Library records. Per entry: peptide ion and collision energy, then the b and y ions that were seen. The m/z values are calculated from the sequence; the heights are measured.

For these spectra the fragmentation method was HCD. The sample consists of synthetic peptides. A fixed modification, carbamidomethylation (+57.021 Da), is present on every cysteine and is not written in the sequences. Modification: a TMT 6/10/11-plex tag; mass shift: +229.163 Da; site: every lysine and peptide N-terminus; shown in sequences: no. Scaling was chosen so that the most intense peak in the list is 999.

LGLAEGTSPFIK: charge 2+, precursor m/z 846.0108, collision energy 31
343.254	458	b1
376.276	999	y1
400.276	333	b2
489.360	208	y2
513.360	541	b3
584.397	458	b4
713.440	541	b5
733.481	708	y4
770.461	208	b6
820.513	375	y5
871.509	250	b7
921.561	125	y6
958.541	458	b8
978.582	624	y7
1107.625	375	y8
1178.662	375	y9
1202.662	250	b10
1291.746	166	y10
1315.746	416	b11
1348.767	416	y11

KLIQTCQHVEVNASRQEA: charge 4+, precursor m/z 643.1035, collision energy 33
294.218	50	b1^2
350.760	40	b2^2
407.302	100	b3^2
471.331	120	b4^2
489.955	739	b8^3
521.855	160	b5^2
522.978	370	b9^3
565.992	779	b10^3
590.289	90	y5
599.015	120	b11^3
601.870	220	b6^2
637.029	160	b12^3
660.708	50	b13^3
661.326	110	y6
665.899	999	b7^2
734.429	270	b8^2
775.369	400	y7
848.484	30	b10^2
874.438	320	y8
1003.480	689	y9
1102.549	210	y10
1239.608	20	y11

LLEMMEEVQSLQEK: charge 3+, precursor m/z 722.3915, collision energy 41
343.254	270	b1
376.276	749	y1
456.338	210	b2
505.318	609	y2
585.381	829	b3
633.377	549	y3
716.421	999	b4
746.461	220	y4
833.493	330	y5
847.462	609	b5
961.552	110	y6
976.505	639	b6
1105.547	679	b7
1204.615	80	b8

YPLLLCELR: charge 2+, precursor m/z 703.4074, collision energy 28
175.119	170	y1
288.203	480	y2
393.234	999	b1
417.246	20	y3
490.286	20	b2
507.294	20	y8^2
577.276	10	y4
603.370	50	b3
690.360	30	y5
716.454	100	b4
803.444	40	y6
829.539	90	b5
916.528	10	y7
989.569	20	b6
1013.581	490	y8
1118.612	160	b7
1231.696	30	b8

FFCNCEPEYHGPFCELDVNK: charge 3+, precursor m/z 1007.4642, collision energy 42
376.276	999	y1
377.239	839	b1
490.319	759	y2
524.307	639	b2
589.387	649	y3
684.338	500	b3
704.414	450	y4
772.890	40	y11^2
798.381	539	b4
817.498	290	y5
946.541	110	y6
958.411	390	b5
1087.454	619	b6
1106.571	140	y7
1184.507	70	b7
1313.549	240	b8
1407.714	80	y10

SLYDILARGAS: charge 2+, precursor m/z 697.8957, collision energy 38
106.050	20	y1
317.202	310	b1
390.210	70	y4
430.286	190	b2
461.247	60	y5
574.331	70	y6
581.345	220	b8^2
593.350	80	b3
609.856	60	b9^2
645.374	70	b10^2
687.415	619	y7
708.377	999	b4
802.442	110	y8
821.461	390	b5
934.545	190	b6
965.505	120	y9
1005.582	110	b7
1078.589	100	y10

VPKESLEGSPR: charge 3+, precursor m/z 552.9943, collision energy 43
175.119	370	y1
272.172	300	y2
329.239	929	b1
359.204	50	y3
392.278	80	b3^2
416.225	639	y4
426.291	20	b2
456.800	190	b4^2
500.316	330	b5^2
545.268	120	y5
556.858	160	b6^2
616.346	60	y9^2
621.379	200	b7^2
649.890	200	b8^2
658.352	60	y6
664.872	999	y10^2
693.406	70	b9^2
741.932	40	b10^2
745.384	210	y7
874.427	110	y8
1328.737	30	y10

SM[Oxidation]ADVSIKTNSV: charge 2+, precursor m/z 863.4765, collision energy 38
317.202	999	b1
464.238	222	b2
650.302	555	b4
653.876	333	b8^2
704.400	111	b9^2
749.370	222	b5
761.421	222	b10^2
777.467	999	y5
804.937	111	b11^2
836.402	222	b6
890.551	333	y6
949.486	111	b7
977.583	666	y7
1076.651	777	y8
1191.678	222	y9
1262.715	222	y10

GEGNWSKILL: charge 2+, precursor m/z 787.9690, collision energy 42
245.186	20	y2
287.192	270	b1
416.234	440	b2
473.256	200	b3
587.299	669	b4
609.338	999	b7^2
665.880	340	b8^2
715.528	130	y4
722.422	100	b9^2
773.378	350	b5
802.560	150	y5
860.410	310	b6
1288.746	50	y9

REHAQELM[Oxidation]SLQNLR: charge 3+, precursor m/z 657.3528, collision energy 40
175.119	649	y1
193.639	40	b1^2
258.161	90	b2^2
288.203	90	y2
326.690	310	b3^2
362.209	320	b4^2
386.271	90	b1
402.246	100	y3
426.238	629	b5^2
490.759	999	b6^2
515.314	100	b2
530.305	230	y4
547.301	340	b7^2
620.819	110	b8^2
643.389	270	y5
652.373	150	b3
664.335	70	b9^2
723.410	120	b4
728.372	20	y12^2
730.421	509	y6
784.906	20	b11^2
851.469	60	b5
877.456	60	y7
898.470	20	b13^2
980.511	110	b6
990.540	30	y8
1093.595	30	b7
1119.583	20	y9

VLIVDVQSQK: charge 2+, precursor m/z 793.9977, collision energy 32
329.239	940	b1
376.276	353	y1
442.323	999	b2
504.334	235	y2
555.407	823	b3
591.366	470	y3
654.475	353	b4
719.425	353	y4
769.502	881	b5
818.493	646	y5
868.570	235	b6
933.520	529	y6
996.629	176	b7
1032.589	588	y7
1083.661	59	b8
1145.673	294	y8
1258.757	470	y9

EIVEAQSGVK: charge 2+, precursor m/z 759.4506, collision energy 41
359.213	999	b1
376.276	440	y1
472.297	619	b2
475.344	70	y2
532.366	190	y3
571.365	310	b3
619.398	240	y4
700.408	470	b4
747.456	100	y5
771.445	190	b5
818.493	150	y6
899.504	120	b6
947.536	90	y7
986.536	40	b7
1043.557	70	b8
1046.604	70	y8
1142.625	30	b9
1159.688	40	y9

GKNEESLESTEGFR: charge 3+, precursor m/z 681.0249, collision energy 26
175.119	250	y1
379.209	589	y3
379.750	150	b3^2
444.271	320	b4^2
508.792	619	b5^2
552.308	180	b6^2
608.851	360	b7^2
673.372	689	b8^2
696.331	290	y6
716.888	170	b9^2
767.412	180	b10^2
825.374	220	y7
831.933	999	b11^2
860.444	450	b12^2
933.978	290	b13^2
938.458	90	y8
1025.490	320	y9
1154.532	140	y10

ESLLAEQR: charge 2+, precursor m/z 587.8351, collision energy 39
175.119	500	y1
303.178	999	y2
359.213	260	b1
432.220	30	y3
446.245	240	b2
503.257	80	y4
559.329	519	b3
616.341	90	y5
672.413	599	b4
729.425	60	y6
743.450	480	b5
816.457	240	y7
872.493	380	b6
1000.551	80	b7